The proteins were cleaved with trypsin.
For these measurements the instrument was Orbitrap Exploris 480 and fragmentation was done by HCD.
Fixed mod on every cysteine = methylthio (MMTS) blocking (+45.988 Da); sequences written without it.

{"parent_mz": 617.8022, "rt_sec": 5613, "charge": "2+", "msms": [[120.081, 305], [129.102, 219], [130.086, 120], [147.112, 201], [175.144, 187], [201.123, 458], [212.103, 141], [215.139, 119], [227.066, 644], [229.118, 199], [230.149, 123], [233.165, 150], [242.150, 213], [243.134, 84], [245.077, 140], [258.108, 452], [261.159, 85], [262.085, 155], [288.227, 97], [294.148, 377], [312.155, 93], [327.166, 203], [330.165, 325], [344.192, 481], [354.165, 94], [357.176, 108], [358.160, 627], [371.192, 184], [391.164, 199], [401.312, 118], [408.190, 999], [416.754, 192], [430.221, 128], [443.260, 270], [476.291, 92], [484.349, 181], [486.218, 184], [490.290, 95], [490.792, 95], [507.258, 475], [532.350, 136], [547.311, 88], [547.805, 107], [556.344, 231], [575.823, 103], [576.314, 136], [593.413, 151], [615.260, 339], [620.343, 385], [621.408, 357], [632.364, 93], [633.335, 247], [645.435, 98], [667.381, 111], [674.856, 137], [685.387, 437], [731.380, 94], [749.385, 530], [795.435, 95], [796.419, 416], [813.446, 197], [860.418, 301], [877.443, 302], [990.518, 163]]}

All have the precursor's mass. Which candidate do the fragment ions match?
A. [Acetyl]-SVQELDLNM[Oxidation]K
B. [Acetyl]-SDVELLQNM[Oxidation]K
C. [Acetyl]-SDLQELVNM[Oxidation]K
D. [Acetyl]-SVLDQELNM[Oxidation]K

Option C, [Acetyl]-SDLQELVNM[Oxidation]K.

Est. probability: 0.99
Ion assignments: {"y1-H2O": 129.102, "y1-NH3": 130.086, "y1": 147.112, "int DL-CO": 201.123, "int EL-CO": 215.139, "b2-H2O": 227.066, "int DL": 229.118, "y2-CH4SO": 230.149, "int LQ": 242.150, "int EL": 243.134, "b2": 245.077, "int QE": 258.108, "int NM[Oxidation]": 262.085, "y2": 294.148, "a3": 330.165, "y3-CH4SO": 344.192, "int DLQ": 357.176, "b3": 358.160, "int LQE": 371.192, "y3-NH3": 391.164, "y3": 408.190, "y7-H2O 2+": 430.221, "y4-CH4SO": 443.260, "b4": 486.218, "y4": 507.258, "y5-CH4SO": 556.344, "b5": 615.260, "y5": 620.343, "y6-CH4SO": 685.387, "y6-H2O": 731.380, "y6": 749.385, "y7-CH4SO": 813.446, "y7-NH3": 860.418, "y7": 877.443, "y8": 990.518}